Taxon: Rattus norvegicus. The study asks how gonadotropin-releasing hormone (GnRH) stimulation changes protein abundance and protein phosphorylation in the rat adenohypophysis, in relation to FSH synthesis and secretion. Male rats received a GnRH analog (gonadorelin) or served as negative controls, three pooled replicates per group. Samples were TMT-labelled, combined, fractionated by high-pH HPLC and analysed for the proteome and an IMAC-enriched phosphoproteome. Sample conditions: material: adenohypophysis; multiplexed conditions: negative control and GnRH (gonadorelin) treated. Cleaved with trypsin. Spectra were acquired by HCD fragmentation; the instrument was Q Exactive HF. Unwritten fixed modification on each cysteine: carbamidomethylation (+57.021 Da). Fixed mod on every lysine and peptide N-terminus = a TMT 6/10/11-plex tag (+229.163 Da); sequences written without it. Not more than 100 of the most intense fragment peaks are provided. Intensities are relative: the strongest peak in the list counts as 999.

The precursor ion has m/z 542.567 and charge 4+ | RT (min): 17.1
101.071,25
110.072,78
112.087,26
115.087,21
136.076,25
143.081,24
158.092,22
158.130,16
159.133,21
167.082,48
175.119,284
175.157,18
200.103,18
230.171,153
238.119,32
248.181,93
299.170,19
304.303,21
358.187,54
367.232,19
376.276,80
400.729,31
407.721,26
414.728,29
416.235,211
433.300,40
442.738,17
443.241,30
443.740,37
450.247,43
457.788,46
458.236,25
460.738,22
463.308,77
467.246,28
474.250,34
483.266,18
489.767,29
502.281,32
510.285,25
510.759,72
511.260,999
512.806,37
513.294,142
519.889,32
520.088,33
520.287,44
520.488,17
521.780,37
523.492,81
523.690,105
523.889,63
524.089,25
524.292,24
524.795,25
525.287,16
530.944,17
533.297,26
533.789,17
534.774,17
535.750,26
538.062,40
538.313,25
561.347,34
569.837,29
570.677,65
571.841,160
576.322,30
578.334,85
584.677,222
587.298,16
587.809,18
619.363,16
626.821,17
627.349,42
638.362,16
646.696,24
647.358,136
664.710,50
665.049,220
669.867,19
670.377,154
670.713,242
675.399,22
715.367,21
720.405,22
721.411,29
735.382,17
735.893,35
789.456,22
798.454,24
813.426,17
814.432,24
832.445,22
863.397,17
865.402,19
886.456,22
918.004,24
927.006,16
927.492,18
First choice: ADHKDVEVKPADR
Match confidence: 90%
Other possibilities: nothing close
Modifications: only the fixed ones | Formula: C86[13C]12H162N23[15N]3O28 | Theoretical neutral mass: 2166.2366 Da | Matched intensity: 30% | Bond coverage: 5 of 12 | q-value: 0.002 | Protein: Endoplasmic reticulum mannosyl-oligosaccharide 1,2-alpha-mannosidase (Man1b1, B2GUY0) | Protein positions: 538-550 | Protein's organism: Rattus norvegicus | Stretches of unproven order: A1-D2, H3-D5, V6-E7, V8-K9, P10-D12
Fragment ions:
175.119,y1
584.677,y11(3+)
665.049,b12(3+)
416.235,b2
571.841,y8(2+)
230.171,cleaved tag
513.294,b5(2+)
110.072,imm(H)
570.677,b9(3+)
457.788,y6(2+)
627.349,b7(2+)
538.062,p-H2O(4+)
112.087,imm(R-NH3)
538.313,p-NH3(4+)
458.236,y4
158.092,y1-NH3